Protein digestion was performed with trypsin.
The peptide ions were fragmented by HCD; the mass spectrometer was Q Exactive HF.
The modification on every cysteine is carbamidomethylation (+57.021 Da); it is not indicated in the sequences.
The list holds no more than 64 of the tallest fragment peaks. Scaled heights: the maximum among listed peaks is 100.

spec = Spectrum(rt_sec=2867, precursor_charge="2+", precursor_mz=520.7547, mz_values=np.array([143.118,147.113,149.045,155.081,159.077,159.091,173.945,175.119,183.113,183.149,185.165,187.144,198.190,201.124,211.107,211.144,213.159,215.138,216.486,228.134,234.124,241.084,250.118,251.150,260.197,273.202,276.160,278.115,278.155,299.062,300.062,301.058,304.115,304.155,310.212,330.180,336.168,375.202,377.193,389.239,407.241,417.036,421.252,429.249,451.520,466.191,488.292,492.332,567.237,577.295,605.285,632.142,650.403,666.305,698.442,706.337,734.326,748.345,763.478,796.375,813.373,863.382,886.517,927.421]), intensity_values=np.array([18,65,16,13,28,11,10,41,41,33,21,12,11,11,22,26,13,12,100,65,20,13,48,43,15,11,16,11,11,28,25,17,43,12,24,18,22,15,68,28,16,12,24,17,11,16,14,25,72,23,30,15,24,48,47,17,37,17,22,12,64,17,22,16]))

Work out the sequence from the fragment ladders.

The precursor has m/z 520.7547 and charge 2+, which gives a neutral mass of 1039.495 Da.

y ladder as read from the C-terminus, with water plus a proton (19.018) as the base:
y1 175.119: +156.101 = R
y3 466.191: +291.072 = possibly C(+57.02) + M
y4 567.237: +101.046 = T
y5 666.305: +99.068 = V
y6 813.373: +147.068 = F
y7 927.421: +114.048 = N
Delta (MH+ - last y): 113.08 = L/I

b ladder as read from the N-terminus, with a proton (1.007) as the base:
b2 228.134: +227.127 = possibly A + R, or L/I + N, or Q + V
b3 375.202: +147.068 = F

These steps get as far as LNFVT<gap 291.072>R, leaving the gaps open. Mass does not tell L from I, so L stands for either.

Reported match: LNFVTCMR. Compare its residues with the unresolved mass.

- C[Carbamidomethyl]M: calculated 291.071, observed 291.072
Its calculated mass is 1039.494 Da, and the precursor gives 1039.495.

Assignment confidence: 0.99
Ions assigned:
- 567.237: y4
- 228.134: b2
- 813.373: y6
- 666.305: y5
- 175.119: y1
- 211.107: b2-17
- 927.421: y7
- 466.191: y3
- 375.202: b3